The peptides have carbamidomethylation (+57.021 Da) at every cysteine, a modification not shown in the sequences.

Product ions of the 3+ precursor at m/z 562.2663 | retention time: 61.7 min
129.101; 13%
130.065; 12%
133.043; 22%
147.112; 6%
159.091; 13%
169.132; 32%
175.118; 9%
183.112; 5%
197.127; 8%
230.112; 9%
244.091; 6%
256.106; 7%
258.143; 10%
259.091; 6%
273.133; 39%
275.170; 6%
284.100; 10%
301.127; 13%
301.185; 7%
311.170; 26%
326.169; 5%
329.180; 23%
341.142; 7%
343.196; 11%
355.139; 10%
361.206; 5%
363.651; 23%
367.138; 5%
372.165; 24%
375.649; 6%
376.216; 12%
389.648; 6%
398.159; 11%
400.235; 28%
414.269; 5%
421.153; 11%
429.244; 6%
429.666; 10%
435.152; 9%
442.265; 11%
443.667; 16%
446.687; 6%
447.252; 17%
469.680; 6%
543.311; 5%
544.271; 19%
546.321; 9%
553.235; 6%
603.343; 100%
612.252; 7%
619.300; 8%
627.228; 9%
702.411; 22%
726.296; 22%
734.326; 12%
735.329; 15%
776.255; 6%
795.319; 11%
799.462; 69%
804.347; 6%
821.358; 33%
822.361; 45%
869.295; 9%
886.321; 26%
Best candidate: VCHTNNCPVGVATQK (confidence 99%)
PTMs: only the fixed ones
Molecular formula: C68H113N23O23S2
Theoretical neutral mass: 1683.7821 Da
Bonds covered: 10 of 14
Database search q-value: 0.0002
Observed mass: 1683.777 Da
Peaks accounted for:
ion	m/z
y1-H2O	129.101
imm(C(cam))	133.043
y1	147.112
PV-CO internal	169.132
PV internal	197.127
TQ internal	230.112
y2-NH3	258.143
y2	275.170
GVAT internal	329.180
y7-NH3^2	343.196
b6-NH3^2	355.139
b6^2	363.651
y3	376.216
y8^2	400.235
y4-H2O	429.244
b7-NH3^2	435.152
b7^2	443.667
y4	447.252
y5	546.321
y6	603.343
b5	612.252
y7	702.411
b6	726.296
y8	799.462
b7-NH3	869.295
b7	886.321

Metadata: The digesting enzyme was trypsin. Instrument: Q Exactive, HCD.